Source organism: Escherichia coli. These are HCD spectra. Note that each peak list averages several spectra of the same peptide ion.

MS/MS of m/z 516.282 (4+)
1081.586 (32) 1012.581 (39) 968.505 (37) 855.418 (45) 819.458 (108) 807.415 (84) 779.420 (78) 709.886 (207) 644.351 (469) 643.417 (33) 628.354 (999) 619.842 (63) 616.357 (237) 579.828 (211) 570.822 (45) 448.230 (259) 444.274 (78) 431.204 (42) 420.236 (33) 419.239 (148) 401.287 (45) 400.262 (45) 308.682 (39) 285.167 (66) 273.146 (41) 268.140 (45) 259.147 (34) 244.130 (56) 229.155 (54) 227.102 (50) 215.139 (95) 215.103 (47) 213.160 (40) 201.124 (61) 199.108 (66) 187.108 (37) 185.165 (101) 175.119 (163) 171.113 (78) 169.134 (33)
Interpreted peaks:
mz,ion
175.119,y1 +R
401.287,y3 +II
643.417,y5 +LE
400.262,y6(2+) +R
579.828,y9(2+) +ETE
628.354,y10(2+) +P
419.239,y10(3+)
709.886,y11(2+) +Y
285.167,b2 +QR
448.230,b3 +Y
273.146,b4(2+) +P
644.351,b5 +V
807.415,b6 +Y
1012.581,y8-17
570.822,y9-18(2+)
619.842,y10-17(2+)
268.140,b2-17
431.204,b3-17
420.236,a3
616.357,a5
779.420,a6
199.108,PE-28 internal
227.102,PE internal
Leading candidate: QRYPVYPETERLEIIR, confident
PTMs: none; Elemental formula: C93H148N26O27; Calculated mass: 2061.1007 Da; Cleavages seen: 10 of 15; Stretches of unproven order: Q1-R2, E8-E10, L12-E13